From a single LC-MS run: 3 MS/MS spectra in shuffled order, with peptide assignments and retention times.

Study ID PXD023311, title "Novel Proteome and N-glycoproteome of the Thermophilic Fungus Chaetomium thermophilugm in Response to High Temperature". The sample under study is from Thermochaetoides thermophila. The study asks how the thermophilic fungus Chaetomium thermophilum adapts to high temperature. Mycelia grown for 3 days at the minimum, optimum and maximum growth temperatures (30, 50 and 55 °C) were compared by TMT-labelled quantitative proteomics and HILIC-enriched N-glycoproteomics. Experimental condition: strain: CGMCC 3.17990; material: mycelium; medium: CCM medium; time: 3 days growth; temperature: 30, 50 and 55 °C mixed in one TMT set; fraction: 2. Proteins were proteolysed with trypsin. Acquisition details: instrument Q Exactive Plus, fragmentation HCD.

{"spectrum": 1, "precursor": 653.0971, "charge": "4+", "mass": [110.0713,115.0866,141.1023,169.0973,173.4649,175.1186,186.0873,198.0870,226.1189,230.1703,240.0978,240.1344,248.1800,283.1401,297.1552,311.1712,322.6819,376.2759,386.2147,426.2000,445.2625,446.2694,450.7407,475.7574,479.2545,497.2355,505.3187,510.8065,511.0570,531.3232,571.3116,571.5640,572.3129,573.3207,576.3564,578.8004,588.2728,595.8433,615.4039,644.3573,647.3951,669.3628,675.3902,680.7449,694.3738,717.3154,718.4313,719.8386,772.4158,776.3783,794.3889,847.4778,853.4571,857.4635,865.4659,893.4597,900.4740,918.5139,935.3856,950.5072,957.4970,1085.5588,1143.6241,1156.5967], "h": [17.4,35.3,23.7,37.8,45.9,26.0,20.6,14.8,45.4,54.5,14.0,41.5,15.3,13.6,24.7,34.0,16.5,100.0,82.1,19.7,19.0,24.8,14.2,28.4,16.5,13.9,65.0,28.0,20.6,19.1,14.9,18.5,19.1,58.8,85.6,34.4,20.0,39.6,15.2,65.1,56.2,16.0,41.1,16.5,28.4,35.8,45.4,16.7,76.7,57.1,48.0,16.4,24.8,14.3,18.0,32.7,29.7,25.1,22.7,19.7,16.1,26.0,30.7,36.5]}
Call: (+229.16)-SQQAQQGQAPAAAPQAEAAAEK(+229.16) [99%]
Fragment annotation: 376.2759 = y1, 505.3187 = y2, 576.3564 = y3, 647.3951 = y4, 718.4313 = y5, 847.4778 = y6, 918.5139 = y7, 1143.6241 = y9, 572.3129 = y9++, 445.2625 = b2, 573.3207 = b3, 644.3573 = b4, 772.4158 = b5, 900.4740 = b6, 957.4970 = b7, 1085.5588 = b8, 1156.5967 = b9, 240.1344 = internal APA, 297.1552 = internal QAP, 311.1712 = internal APAA, 426.2000 = internal PQAE, 497.2355 = internal PQAEA, 230.1703 = whole tag
RT (min): 17.1

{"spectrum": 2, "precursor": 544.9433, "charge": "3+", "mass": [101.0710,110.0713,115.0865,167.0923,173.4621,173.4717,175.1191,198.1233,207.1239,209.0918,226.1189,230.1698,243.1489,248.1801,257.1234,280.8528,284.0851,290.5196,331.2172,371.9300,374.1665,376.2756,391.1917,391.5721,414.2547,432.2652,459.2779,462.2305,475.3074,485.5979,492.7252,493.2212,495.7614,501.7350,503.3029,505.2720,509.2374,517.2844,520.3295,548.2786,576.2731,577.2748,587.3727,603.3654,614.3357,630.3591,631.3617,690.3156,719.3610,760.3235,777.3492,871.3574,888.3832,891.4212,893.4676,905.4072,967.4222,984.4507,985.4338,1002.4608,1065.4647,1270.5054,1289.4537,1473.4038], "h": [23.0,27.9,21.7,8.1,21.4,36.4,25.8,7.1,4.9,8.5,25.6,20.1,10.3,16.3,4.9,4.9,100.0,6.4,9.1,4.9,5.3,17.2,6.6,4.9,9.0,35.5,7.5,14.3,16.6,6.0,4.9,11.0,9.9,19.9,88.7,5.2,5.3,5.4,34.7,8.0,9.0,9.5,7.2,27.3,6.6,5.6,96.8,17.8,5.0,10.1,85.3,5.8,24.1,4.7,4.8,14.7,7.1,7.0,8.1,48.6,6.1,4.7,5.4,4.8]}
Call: (+229.16)-TTAQPQSNNASER [99%]
Fragment annotation: 175.1191 = y1, 391.1917 = y3, 462.2305 = y4, 576.2731 = y5, 690.3156 = y6, 777.3492 = y7, 905.4072 = y8, 1002.4608 = y9, 501.7350 = y9++, 331.2172 = b1, 432.2652 = b2, 503.3029 = b3, 631.3617 = b4, 374.1665 = y3-NH3, 760.3235 = y7-NH3, 888.3832 = y8-NH3, 984.4507 = y9-H2O, 985.4338 = y9-NH3, 492.7252 = y9-H2O++, 493.2212 = y9-NH3++, 414.2547 = b2-H2O, 614.3357 = b4-NH3, 475.3074 = a3, 603.3654 = a4, 198.1233 = internal QP-CO, 226.1189 = internal QP, 101.0710 = immonium Q, 230.1698 = whole tag
RT (min): 8.6

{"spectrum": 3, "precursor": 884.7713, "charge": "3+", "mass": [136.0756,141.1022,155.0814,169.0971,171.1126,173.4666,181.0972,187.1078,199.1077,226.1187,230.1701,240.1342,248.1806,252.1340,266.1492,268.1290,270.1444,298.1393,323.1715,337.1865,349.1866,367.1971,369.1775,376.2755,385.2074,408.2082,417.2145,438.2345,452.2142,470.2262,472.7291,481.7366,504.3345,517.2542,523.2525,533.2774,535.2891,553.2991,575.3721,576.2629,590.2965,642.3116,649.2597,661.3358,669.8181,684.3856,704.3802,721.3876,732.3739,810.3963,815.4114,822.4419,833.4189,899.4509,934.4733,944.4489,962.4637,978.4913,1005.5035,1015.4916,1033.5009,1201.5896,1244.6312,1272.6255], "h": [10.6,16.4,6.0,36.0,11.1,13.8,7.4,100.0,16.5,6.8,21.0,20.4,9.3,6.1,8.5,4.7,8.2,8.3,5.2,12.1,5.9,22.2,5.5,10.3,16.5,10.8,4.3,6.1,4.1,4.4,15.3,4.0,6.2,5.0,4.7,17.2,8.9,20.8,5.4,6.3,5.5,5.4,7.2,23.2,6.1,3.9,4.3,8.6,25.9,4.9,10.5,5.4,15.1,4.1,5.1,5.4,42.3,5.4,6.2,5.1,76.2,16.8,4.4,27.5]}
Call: (+229.16)-STDGAATEAPAAPTSTTATPAPAPTPA [90%]
Fragment annotation: 187.1078 = y2, 385.2074 = y4, 553.2991 = y6, 721.3876 = y8, 822.4419 = y9, 533.2774 = b3, 590.2965 = b4, 661.3358 = b5, 732.3739 = b6, 833.4189 = b7, 962.4637 = b8, 1033.5009 = b9, 1201.5896 = b11, 1272.6255 = b12, 169.0971 = y2-H2O, 270.1444 = y3-H2O, 367.1971 = y4-H2O, 438.2345 = y5-H2O, 535.2891 = y6-H2O, 815.4114 = b7-H2O, 944.4489 = b8-H2O, 1015.4916 = b9-H2O, 704.3802 = a6, 934.4733 = a8, 1005.5035 = a9, 1244.6312 = a12, 171.1126 = internal PT-CO, 181.0972 = internal PT-H2O, 199.1077 = internal PT, 240.1342 = internal APA, 266.1492 = internal PAP, 298.1393 = internal EAP, 337.1865 = internal PAAP, 369.1775 = internal EAPA, 230.1701 = whole tag
RT (min): 20.6